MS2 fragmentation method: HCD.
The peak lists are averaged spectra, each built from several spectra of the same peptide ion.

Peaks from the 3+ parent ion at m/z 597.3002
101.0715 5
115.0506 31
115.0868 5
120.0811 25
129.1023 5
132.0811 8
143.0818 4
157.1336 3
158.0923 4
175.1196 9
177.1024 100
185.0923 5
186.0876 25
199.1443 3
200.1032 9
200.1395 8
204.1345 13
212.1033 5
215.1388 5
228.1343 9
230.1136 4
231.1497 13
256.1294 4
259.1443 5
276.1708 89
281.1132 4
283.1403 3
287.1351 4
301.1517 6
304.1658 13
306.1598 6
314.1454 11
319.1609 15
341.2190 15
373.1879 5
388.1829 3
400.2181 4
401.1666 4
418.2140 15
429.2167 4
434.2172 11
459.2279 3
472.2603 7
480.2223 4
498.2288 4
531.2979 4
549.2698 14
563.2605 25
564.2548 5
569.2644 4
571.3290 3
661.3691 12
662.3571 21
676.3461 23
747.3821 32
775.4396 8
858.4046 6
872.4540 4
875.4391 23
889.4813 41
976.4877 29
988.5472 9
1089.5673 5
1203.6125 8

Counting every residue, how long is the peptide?
Residue count: 17.

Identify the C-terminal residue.
Arginine (R)

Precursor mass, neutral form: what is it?
M = (m/z − 1.00728) × 3 = 1788.879 Da.

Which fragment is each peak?
| m/z | ion |
|---|---|
| 175.1196 | y1 +R |
| 306.1598 | y2 +M |
| 434.2172 | y3 +Q |
| 563.2605 | y4 +E |
| 676.3461 | y5 +I |
| 747.3821 | y6 +A |
| 875.4391 | y7 +Q |
| 976.4877 | y8 +T |
| 1089.5673 | y9 +I |
| 1203.6125 | y10 +N |
| 115.0506 | b1 +[+43.0058]-A |
| 186.0876 | b2 +A |
| 314.1454 | b4 +GA |
| 858.4046 | y7-NH3 |
| 429.2167 | y7-H2O 2+ |
| 498.2288 | b6-H2O |
| 569.2644 | b7-H2O |
| 158.0923 | a2 |
| 200.1032 | int AGA |
| 212.1033 | int GAT-H2O |
| 230.1136 | int GAT |
| 283.1403 | int TQA-H2O |
| 287.1351 | int TAN |
| 301.1517 | int TQA |
| 388.1829 | int TTAN |
| 400.2181 | int TANI |
| 101.0715 | Imm-Q |
| 564.2548 | y4 isotope |

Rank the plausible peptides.
[+43.0058]-AAGATTANITQAIEQMR - 99%

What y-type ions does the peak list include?
y1, y2, y3, y4, y5, y6, y7, y8, y9 and y10.